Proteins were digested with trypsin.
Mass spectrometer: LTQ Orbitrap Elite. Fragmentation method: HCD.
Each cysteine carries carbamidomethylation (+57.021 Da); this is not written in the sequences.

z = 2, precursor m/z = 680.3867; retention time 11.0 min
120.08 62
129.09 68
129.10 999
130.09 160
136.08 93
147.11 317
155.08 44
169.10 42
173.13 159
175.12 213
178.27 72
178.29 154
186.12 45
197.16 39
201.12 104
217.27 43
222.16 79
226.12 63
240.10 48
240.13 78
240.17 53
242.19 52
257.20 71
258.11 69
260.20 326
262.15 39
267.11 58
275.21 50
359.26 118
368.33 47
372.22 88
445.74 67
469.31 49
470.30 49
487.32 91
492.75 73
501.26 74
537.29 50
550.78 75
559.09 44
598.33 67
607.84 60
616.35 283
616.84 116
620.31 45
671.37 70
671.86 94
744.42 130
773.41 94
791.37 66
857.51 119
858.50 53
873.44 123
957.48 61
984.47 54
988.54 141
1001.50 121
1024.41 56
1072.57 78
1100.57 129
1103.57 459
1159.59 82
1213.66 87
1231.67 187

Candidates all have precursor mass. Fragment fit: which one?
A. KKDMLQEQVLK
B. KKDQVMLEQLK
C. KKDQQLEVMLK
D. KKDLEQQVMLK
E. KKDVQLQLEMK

Answer A: KKDMLQEQVLK. Tally of matched b and y ions: 18 for A, 11 for B, 11 for C, 11 for D and 8 for E.

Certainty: confident, 99%
Identified fragments:
147.11,y1 +K
260.20,y2 +L
359.26,y3 +V
487.32,y4 +Q
744.42,y6 +QE
857.51,y7 +L
988.54,y8 +M
1103.57,y9 +D
1231.67,y10 +K
257.20,b2 +KK
372.22,b3 +D
616.35,b5 +ML
873.44,b7 +QE
1001.50,b8 +Q
501.26,b8++
1100.57,b9 +V
550.78,b9++
1213.66,b10 +L
129.10,y1-H2O
130.09,y1-NH3
242.19,y2-H2O
469.31,y4-H2O
470.30,y4-NH3
240.17,b2-NH3
598.33,b5-H2O
984.47,b8-NH3
492.75,b8-NH3++
1072.57,a9
671.37,parent-H2O++
671.86,parent-NH3++
240.10,internal-QE-H2O
258.11,internal-QE